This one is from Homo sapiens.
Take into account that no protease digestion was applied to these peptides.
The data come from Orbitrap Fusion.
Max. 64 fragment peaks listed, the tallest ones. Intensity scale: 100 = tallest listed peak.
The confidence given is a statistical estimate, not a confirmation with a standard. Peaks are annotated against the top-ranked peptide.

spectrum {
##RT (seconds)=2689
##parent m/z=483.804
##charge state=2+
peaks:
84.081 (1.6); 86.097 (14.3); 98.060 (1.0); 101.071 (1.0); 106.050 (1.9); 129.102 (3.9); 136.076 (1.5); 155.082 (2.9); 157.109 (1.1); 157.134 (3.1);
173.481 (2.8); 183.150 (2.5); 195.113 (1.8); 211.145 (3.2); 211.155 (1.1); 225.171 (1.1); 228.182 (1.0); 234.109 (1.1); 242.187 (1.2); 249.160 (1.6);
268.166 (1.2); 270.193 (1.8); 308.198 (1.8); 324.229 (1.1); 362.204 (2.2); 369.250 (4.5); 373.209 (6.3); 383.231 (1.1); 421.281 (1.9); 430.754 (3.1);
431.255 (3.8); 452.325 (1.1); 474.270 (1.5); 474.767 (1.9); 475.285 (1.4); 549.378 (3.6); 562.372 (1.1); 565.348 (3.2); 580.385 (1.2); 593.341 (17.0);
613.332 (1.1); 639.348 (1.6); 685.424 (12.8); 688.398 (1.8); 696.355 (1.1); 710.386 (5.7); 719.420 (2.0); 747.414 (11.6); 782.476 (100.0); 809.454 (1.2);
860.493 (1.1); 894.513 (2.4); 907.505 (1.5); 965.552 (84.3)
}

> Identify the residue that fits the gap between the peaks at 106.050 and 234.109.
A gap of 128.059 fits glutamine (Q), residue mass 128.059.

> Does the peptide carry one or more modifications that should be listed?
No, there is none to report.

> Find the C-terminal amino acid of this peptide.
Serine, S.

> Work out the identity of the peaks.
- imm(K-NH3), 84.081
- imm(L/I), 86.097
- imm(Q), 101.071
- y1+, 106.050
- a2+, 157.134
- internal PI-CO, 183.150
- internal PP, 195.113
- internal PI, 211.145
- y2+, 234.109
- internal IK, 242.187
- internal PPI, 308.198
- internal PII, 324.229
- y3+, 362.204
- y7-NH3++, 383.231
- internal PPII, 421.281
- internal PIIK, 452.325
- y4+, 475.285
- internal PPIIK, 549.378
- internal PIIKQ, 580.385
- y6+, 685.424
- y7+, 782.476

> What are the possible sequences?
IAPPIIKQS
Confidence: almost certain, 99%

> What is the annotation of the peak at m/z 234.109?
m/z 234.109 is assigned as y2+, that is, the last 2 residues (QS), charge 1+.

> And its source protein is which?
DNA damage-binding protein 1 (DDB1, Q16531), residues 248 to 256.

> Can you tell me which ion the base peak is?
The peak at m/z 782.476 comes from y7+, that is, the last 7 residues (PPIIKQS), charge 1+.